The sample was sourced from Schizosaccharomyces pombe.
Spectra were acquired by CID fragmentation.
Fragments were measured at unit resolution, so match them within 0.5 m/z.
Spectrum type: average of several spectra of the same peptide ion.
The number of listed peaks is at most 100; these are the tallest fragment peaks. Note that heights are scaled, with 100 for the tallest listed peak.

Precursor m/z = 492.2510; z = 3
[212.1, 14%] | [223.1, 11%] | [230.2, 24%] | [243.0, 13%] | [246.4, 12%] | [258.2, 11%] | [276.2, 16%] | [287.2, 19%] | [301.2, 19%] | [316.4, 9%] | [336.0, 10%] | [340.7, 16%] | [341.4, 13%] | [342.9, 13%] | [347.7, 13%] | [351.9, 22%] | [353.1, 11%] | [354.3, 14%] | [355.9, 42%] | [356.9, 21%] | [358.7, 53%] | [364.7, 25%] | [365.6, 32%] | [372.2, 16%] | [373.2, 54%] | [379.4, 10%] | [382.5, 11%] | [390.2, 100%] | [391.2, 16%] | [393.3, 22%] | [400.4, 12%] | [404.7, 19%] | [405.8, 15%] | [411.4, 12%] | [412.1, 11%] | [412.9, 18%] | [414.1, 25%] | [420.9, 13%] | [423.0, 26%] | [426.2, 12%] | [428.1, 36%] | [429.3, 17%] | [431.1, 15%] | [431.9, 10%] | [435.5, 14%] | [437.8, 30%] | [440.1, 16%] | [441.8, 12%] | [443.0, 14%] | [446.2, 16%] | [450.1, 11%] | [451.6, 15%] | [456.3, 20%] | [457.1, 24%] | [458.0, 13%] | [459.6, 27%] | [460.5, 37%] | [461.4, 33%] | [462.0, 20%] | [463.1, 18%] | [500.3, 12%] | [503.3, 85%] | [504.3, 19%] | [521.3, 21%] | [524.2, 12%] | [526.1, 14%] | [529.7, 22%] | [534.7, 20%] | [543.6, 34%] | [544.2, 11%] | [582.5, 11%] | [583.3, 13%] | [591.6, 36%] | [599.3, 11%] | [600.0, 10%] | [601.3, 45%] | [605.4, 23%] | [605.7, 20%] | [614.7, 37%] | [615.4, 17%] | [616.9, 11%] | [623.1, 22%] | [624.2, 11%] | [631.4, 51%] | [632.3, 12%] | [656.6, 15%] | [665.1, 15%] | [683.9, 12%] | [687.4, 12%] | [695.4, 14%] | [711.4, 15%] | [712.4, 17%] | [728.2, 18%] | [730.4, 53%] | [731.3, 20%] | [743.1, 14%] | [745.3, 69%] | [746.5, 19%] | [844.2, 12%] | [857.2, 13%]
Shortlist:
* TKEELENQLNEK (secure, 99%)
PTMs: none; Elemental formula: C61H103N17O25; Calculated mass: 1473.7311 Da; Explained intensity: 34%; Protein match: Nucleoporin nup211 (nup211, O74424); Species: Schizosaccharomyces pombe
Annotated peaks: y3 (390.2); y4 (503.3); y6 (745.3); y6 2+ (373.2); b6 (730.4); y5 (631.4); b5 (601.3); b9 2+ (543.6); b6 2+ (365.6); y7 2+ (437.8); b2 (230.2); b6 13C (731.3); y4 13C (504.3); y3-H2O (372.2); y3 13C (391.2); y2 (276.2); b2-H2O (212.1); b5-H2O (583.3); y5 13C (632.3); y11 2+ (687.4); y2-H2O (258.2)